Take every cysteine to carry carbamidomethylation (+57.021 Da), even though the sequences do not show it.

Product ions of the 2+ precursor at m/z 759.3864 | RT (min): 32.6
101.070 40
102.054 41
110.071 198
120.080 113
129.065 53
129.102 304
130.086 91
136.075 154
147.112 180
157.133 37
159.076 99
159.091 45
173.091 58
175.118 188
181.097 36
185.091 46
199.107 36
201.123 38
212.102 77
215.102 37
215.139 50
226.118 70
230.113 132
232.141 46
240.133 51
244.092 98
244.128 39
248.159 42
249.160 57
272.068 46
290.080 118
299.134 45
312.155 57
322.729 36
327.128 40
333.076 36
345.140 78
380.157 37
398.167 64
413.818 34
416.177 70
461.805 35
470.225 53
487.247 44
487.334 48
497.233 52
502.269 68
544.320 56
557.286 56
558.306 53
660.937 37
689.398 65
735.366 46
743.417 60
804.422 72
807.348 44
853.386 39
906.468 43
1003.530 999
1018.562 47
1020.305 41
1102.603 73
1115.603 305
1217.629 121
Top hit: ECLPTIDSDIAKR
Confidence: 99%
Close rivals: none found
PTMs: only the fixed ones
Calculated mass: 1516.7555 Da
Order not shown by the fragments: E1-C2, T5-I6, S8-D9, I10-K12
Annotated peaks: 102.054 (a1+), 175.118 (y1+), 272.068 (b2-H2O+), 290.080 (b2+), 487.334 (y4+), 558.306 (y10++), 689.398 (y6+), 804.422 (y7+), 1018.562 (y9+), 1115.603 (y10+)

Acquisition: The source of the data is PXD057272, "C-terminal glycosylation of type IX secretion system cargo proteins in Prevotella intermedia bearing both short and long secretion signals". Derived from Prevotella intermedia ATCC 25611 = DSM 20706. The sample: strain: ATCC 25611; medium: brain-heart infusion and tryptic soy broth with hemin, vitamin K and cysteine; time: 24 h growth. The digestion used trypsin. The mass spectrometer was Orbitrap Fusion Lumos.